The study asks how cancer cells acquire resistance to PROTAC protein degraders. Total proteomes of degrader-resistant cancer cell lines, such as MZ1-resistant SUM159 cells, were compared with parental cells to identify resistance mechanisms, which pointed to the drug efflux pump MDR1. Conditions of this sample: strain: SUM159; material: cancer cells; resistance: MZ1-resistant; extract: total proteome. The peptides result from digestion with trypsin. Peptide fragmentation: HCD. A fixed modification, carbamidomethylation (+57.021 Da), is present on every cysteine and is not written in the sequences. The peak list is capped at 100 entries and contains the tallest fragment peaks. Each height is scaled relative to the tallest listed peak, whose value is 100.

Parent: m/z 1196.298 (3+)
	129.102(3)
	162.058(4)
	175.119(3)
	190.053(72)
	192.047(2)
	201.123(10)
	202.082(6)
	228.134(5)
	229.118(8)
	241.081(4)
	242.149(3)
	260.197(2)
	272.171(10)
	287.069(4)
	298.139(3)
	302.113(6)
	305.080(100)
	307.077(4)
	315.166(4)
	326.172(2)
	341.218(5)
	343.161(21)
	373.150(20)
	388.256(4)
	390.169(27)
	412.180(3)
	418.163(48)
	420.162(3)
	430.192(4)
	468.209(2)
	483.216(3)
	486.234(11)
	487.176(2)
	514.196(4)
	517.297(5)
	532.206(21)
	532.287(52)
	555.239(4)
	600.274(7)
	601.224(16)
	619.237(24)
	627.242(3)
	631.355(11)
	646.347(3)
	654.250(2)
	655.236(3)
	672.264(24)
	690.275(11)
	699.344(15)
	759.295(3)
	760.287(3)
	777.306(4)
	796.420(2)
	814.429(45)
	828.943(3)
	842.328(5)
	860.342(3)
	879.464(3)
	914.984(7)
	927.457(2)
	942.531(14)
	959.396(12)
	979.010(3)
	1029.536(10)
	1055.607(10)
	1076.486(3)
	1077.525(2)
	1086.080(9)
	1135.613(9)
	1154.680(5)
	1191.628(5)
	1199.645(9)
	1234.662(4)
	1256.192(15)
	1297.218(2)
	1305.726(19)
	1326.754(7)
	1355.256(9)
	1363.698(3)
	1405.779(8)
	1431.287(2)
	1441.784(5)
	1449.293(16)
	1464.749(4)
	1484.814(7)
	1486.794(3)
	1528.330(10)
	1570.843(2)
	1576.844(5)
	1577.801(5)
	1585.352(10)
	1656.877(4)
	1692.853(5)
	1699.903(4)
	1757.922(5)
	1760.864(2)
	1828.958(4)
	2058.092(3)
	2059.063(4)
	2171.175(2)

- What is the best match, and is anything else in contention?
  [Acetyl]-M[Oxidation]DLNSASTVVLQVLTQATSQDTAVLKPAEEQLK - fairly high, 90%

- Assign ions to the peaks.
  y2	260.197
y3	388.256
y4	517.297
y5	646.347
y7	814.429
y8	942.531
y9	1055.607
y10	1154.680
y12	1326.754
y13	1441.784
y15	1656.877
y15^2	828.943
y16	1757.922
y16^2	879.464
y17	1828.958
y17^2	914.984
y18^2	979.010
y19^2	1029.536
y20^2	1086.080
y21^2	1135.613
y22^2	1199.645
y23^2	1256.192
y24^2	1305.726
y25^2	1355.256
y26^2	1405.779
y27^2	1449.293
y28^2	1484.814
y29^2	1528.330
y30^2	1585.352
b1	190.053
b2	305.080
b3	418.163
b4	532.206
b5	619.237
b6	690.275
b7	777.306
b10	1076.486
y1-18	129.102
y7-18	796.420
y24-17^2	1297.218
y30-17^2	1576.844
b2-64	241.081
b2-18	287.069
b4-64	468.209
b4-18	514.196
b5-64	555.239
b5-18	601.224
b6-18	672.264
b7-18	759.295
b7-17	760.287
b8-18	860.342
a1	162.058
a3	390.169
int TV	201.123
int NS	202.082
int LN	228.134
int DL	229.118
int LQ	242.149
int PAE	298.139
int LNS	315.166
int VLQ	341.218
int DLN	343.161
int DLNS	430.192

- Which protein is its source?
  Importin-11 (IPO11, Q9UI26), residues 1 to 33.